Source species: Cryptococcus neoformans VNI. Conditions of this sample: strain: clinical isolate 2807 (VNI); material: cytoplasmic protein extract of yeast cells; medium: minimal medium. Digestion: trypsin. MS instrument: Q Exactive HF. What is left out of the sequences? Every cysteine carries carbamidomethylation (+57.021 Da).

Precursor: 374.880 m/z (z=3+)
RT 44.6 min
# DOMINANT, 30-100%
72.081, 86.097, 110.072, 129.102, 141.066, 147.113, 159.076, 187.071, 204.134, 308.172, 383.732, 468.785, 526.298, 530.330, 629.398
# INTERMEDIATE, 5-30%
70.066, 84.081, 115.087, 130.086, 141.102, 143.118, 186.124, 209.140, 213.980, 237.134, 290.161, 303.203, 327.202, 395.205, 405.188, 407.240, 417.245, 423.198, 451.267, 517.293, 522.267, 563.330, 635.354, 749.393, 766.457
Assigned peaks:
y1 +K 147.113
y2 +G 204.134
y3 +V 303.203
y4 +N 417.245
y5 +I 530.330
y6 +V 629.398
y7 +H 766.457
y7++ 383.732
y9++ +GI 468.785
y10++ +D 526.298
b2 +AD 187.071
y1-H2O 129.102
y1-NH3 130.086
y2-H2O 186.124
y10-H2O++ 517.293
a2 159.076
internal HV-CO 209.140
internal HV 237.134
internal GIH 308.172
internal VIN 327.202
internal GIHV 407.240
internal DGIH 423.198
imm. V 72.081
imm. K-NH3 84.081
imm. L/I 86.097
imm. H 110.072
Proposed peptides:
1. ADGIHVINVGK	confident, 99%
Chemical formula: C49H83N15O15; Calculated monoisotopic mass: 1121.6193 Da; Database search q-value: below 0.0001; Protein: Small ribosomal subunit protein uS2 (RPS0, J9VYP1); Protein positions: 45-55; Taxon: Cryptococcus neoformans; Neutral mass: 1121.618 Da; Order not shown by the fragments: G3-I4